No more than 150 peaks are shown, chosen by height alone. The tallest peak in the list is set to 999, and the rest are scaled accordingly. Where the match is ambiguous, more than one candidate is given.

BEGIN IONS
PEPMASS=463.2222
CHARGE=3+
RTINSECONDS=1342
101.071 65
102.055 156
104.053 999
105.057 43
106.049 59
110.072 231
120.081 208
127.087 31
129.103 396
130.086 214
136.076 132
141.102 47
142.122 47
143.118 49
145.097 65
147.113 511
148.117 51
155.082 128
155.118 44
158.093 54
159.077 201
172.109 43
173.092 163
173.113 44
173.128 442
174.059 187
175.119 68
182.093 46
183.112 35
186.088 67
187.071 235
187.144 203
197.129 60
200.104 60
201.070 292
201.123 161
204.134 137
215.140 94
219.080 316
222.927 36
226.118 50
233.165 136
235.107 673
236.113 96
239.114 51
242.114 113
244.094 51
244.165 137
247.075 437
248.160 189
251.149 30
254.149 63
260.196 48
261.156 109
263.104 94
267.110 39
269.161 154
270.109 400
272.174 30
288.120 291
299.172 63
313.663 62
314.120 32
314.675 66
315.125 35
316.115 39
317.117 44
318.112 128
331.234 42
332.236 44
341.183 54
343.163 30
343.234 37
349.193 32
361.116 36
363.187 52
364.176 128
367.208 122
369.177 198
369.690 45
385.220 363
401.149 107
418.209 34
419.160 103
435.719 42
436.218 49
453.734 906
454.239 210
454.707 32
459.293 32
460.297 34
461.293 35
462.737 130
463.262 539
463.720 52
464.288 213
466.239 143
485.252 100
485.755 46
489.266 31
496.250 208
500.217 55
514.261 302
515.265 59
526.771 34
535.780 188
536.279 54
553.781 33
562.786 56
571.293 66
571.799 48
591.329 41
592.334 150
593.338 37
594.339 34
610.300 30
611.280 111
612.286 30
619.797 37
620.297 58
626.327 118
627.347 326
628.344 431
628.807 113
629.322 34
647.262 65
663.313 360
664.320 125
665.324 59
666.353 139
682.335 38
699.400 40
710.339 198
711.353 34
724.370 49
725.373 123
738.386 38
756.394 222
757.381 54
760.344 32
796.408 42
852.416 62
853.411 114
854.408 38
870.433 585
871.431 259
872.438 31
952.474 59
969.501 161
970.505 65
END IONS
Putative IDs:
  MDATVNELEHTK (confidence 99%)
Chemical formula: C57H94N16O22S; Error: -0.1 ppm; Matched intensity: 43%; Bond coverage: 11 of 11; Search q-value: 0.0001; From protein: Protein disulfide-isomerase (PSYICH_LOCUS9341, A0A9P0GF67); Protein positions: 426-437; Organism: Psylliodes chrysocephalus; Observed mass: 1386.645 Da; Residues whose order the peaks leave open: none
Explained peaks:
| m/z | ion |
|---|---|
| 102.055 | E immonium |
| 104.053 | M immonium |
| 105.057 | M immonium iso1 |
| 110.072 | H immonium |
| 129.103 | y1-H2O |
| 130.086 | y1-NH3 |
| 147.113 | y1 |
| 148.117 | y1 iso1 |
| 219.080 | a2 |
| 247.075 | b2 |
| 248.160 | y2 |
| 270.109 | int. DAT-H2O |
| 288.120 | int. DAT |
| 318.112 | b3 |
| 343.163 | int. VNE |
| 367.208 | y3-H2O |
| 369.690 | y6-H2O²⁺ |
| 385.220 | y3 |
| 401.149 | b4-H2O |
| 419.160 | b4 |
| 435.719 | y7²⁺ |
| 485.252 | y8²⁺ |
| 485.755 | y8²⁺ iso1 |
| 496.250 | y4-H2O |
| 500.217 | b5-H2O |
| 514.261 | y4 |
| 515.265 | y4 iso1 |
| 526.771 | y9-H2O²⁺ |
| 535.780 | y9²⁺ |
| 536.279 | y9²⁺ iso1 |
| 562.786 | y10-NH3²⁺ |
| 571.293 | y10²⁺ |
| 571.799 | y10²⁺ iso1 |
| 620.297 | y11-NH3²⁺ |
| 627.347 | y5 |
| 628.807 | y11²⁺ |
| 738.386 | y6-H2O |
| 756.394 | y6 |
| 852.416 | y7-H2O |
| 853.411 | y7-NH3 |
| 854.408 | y7-NH3 iso1 |
| 870.433 | y7 |
| 871.431 | y7 iso1 |
| 872.438 | y7 iso2 |
| 952.474 | y8-NH3 |
| 969.501 | y8 |
| 970.505 | y8 iso1 |

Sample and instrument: The sample originates from Psylliodes chrysocephalus. The proteins underwent trypsin digestion. MS instrument: Q Exactive | fragmentation: HCD.